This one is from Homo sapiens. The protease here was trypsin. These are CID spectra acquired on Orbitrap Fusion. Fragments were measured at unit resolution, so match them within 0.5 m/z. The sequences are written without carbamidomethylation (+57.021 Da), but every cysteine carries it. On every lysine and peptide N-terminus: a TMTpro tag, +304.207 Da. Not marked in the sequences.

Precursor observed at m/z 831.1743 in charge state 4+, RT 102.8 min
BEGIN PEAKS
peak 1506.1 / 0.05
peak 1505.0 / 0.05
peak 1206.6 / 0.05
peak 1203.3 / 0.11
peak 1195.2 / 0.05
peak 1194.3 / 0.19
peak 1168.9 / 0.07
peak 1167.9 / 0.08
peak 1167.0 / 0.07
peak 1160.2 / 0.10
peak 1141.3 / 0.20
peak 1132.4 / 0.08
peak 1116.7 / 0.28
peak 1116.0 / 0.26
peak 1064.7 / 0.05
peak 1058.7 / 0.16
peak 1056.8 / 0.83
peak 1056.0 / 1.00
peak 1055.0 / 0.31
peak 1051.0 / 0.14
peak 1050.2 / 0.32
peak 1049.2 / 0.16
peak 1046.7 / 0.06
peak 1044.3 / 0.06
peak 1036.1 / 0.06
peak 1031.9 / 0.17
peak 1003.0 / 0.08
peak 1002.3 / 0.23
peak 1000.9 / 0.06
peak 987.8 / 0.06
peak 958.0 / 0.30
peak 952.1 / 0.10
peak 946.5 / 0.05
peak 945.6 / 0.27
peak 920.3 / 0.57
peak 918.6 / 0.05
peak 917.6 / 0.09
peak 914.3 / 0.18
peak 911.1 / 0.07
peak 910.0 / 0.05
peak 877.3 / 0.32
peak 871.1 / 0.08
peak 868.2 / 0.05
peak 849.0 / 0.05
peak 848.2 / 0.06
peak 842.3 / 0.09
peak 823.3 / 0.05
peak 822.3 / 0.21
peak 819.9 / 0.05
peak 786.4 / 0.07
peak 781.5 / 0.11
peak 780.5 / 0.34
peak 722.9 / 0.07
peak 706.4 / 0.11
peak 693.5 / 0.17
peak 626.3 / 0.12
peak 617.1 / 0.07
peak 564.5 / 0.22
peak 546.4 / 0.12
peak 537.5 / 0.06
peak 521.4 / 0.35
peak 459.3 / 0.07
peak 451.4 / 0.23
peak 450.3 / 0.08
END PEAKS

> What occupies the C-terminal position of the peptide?
K, that is, lysine.

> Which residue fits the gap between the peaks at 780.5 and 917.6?
Observed 137.1, residue mass 137.1, matched to histidine (H).

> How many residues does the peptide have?
The peptide has 21 residues.

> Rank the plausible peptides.
GCSKPLCCSCALLDSSHSELK (99%)

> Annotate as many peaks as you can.
451.4: y1, 459.3: y5^2, 521.4: b4^2, 546.4: y2-H2O or y7^2, 564.5: y2, 693.5: y3, 706.4: b7^2, 780.5: y4, 781.5: y4 13C, 786.4: b8^2, 877.3: b18^3, 910.0: b10^2, 917.6: y5, 918.6: y5 13C, 920.3: b19^3, 945.6: b11^2, 958.0: b20^3, 1002.3: b12^2, 1036.1: y15^2, 1058.7: b13^2, 1116.0: b14^2, 1141.3: y17^2, 1194.3: b16-H2O^2, 1203.3: b16^2, 1206.6: y8

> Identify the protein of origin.
Protein PML (PML, P29590), residues 206 to 226.